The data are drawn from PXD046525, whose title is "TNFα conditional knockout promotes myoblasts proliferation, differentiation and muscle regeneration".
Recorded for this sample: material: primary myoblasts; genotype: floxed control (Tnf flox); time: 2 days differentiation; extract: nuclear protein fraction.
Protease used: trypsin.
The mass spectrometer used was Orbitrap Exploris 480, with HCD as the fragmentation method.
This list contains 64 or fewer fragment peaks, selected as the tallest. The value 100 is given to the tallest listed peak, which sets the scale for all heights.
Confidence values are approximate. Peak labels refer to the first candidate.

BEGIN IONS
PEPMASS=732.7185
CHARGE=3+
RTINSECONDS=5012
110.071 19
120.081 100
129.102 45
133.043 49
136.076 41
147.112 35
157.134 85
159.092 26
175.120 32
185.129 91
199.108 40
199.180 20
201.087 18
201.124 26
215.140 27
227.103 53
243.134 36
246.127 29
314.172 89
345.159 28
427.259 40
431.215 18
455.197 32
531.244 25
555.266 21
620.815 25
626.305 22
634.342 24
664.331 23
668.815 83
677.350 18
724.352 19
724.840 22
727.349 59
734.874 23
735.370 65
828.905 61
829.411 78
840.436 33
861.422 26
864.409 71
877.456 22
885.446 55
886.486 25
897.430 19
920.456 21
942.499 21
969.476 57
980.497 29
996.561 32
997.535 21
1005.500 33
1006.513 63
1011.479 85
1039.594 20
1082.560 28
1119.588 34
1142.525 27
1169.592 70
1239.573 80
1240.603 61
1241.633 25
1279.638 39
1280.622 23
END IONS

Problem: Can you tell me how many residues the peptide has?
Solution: The peptide has 20 residues.

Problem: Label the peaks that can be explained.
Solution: {"175.120": "y1", "555.266": "y4", "626.305": "y5", "727.349": "y6", "840.436": "y7", "969.476": "y8", "1082.560": "y9", "1169.592": "y10", "620.815": "y11++", "734.874": "y13++", "828.905": "y15++", "885.446": "y16++", "1006.513": "y18++", "185.129": "b2", "314.172": "b3", "427.259": "b4", "157.134": "a2", "110.071": "immonium H", "829.411": "y15++ M+1"}

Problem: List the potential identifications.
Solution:
1) IAELLGMDLASLEITAHNER | near certain

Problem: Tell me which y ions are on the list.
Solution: y1, y4, y5, y6, y7, y8, y9, y10, y11, y13, y15, y16 and y18.

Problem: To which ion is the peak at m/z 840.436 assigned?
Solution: The peak at m/z 840.436 is y7: the last 7 residues (ITAHNER), charge 1+.

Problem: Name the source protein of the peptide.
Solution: Ryanodine receptor 1 (Ryr1, E9PZQ0), residues 4735 to 4754.

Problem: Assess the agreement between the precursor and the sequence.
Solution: Error +3.7 ppm vs. calculated m/z 732.7158.